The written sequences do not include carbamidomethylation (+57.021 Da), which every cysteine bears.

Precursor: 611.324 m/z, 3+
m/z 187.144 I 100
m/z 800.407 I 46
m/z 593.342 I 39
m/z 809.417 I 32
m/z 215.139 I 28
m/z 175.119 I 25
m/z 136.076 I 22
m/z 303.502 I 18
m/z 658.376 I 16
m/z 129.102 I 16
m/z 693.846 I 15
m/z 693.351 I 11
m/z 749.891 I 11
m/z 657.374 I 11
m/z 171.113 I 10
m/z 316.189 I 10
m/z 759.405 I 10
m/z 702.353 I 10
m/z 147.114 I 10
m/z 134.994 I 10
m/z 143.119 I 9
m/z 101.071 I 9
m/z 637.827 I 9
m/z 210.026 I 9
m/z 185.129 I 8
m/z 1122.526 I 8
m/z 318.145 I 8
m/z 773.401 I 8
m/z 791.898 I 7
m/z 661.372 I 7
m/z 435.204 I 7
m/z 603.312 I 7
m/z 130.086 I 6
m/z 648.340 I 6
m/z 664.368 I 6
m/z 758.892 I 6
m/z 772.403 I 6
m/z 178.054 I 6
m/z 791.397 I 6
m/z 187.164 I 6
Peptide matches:
1) TITLEVSDEELDRRR | 0.90
Chemical formula: C75H130N24O29; Share of listed intensity explained: 53%
Ion assignments: 175.12 [y1] | 187.14 [a2] | 215.14 [b2] | 316.19 [b3] | 637.83 [y10(2+)] | 657.37 [b6] | 693.35 [y11-18(2+)] | 693.85 [y11-17(2+)] | 702.35 [y11(2+)] | 749.89 [y12-18(2+)] | 758.89 [y12(2+)] | 800.41 [y13-18(2+)] | 809.42 [y13(2+)]

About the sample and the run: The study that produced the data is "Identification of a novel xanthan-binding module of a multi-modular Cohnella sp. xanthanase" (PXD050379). In terms of species, the sample is from Cohnella sp. Conditions of this sample: strain: 56 VKM B-36720; genome: JAZDQE000000000; material: culture supernatant (secretome); extract: in-gel tryptic digest. The peptides result from digestion with trypsin. Instrument used: Q Exactive HF. Fragmentation used: HCD.